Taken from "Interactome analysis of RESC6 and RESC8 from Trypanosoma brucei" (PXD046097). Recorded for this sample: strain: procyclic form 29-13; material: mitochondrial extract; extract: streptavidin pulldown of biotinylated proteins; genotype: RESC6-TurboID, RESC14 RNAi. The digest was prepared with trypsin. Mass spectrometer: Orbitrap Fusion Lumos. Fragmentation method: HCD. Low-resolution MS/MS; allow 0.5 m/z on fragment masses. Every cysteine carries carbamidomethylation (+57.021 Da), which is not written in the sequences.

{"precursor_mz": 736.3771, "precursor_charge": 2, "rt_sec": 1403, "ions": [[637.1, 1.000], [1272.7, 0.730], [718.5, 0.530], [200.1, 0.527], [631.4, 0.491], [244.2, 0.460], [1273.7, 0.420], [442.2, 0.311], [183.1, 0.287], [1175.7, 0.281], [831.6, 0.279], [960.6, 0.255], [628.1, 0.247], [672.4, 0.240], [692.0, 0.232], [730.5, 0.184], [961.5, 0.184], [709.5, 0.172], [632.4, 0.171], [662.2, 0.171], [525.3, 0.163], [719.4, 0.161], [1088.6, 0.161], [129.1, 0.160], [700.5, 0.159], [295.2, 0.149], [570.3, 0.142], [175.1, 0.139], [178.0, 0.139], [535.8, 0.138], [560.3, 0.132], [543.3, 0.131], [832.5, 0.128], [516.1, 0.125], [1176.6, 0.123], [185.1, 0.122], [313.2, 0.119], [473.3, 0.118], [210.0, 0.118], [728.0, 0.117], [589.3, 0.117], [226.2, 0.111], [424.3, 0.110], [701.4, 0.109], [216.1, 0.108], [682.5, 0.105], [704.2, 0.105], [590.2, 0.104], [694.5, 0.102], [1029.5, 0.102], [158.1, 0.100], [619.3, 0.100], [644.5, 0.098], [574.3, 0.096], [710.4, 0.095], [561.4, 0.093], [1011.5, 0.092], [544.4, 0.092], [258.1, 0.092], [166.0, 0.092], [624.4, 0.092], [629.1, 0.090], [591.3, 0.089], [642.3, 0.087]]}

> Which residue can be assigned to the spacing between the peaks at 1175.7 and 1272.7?
The residue matching the gap of 97.0 is proline (P), residue mass 97.1.

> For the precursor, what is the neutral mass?
1470.740 Da, from (m/z − 1.00728) × 2.

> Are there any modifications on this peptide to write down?
No, nothing to report.

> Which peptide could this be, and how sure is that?
1. AQPSQETVGTSAAPK [confident, 99%]

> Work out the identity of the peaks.
- 129.1: y_1-H2O+
- 183.1: b_2-NH3+
- 200.1: b_2+
- 226.2: y_2-H2O+
- 244.2: y_2+
- 473.3: y_5+
- 574.3: y_6+
- 624.4: b_6-NH3+
- 631.4: y_7+
- 632.4: y_7+ isotope
- 637.1: y_13++
- 730.5: y_8+
- 831.6: y_9+
- 832.5: y_9+ isotope
- 960.6: y_10+
- 961.5: y_10+ isotope
- 1088.6: y_11+
- 1175.7: y_12+
- 1176.6: y_12+ isotope
- 1272.7: y_13+
- 1273.7: y_13+ isotope

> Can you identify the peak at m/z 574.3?
The signal at m/z 574.3 corresponds to y_6+, namely the last 6 residues (TSAAPK), charge 1+.

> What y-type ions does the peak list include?
y2, y5, y6, y7, y8, y9, y10, y11, y12 and y13.

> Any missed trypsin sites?
Zero missed sites.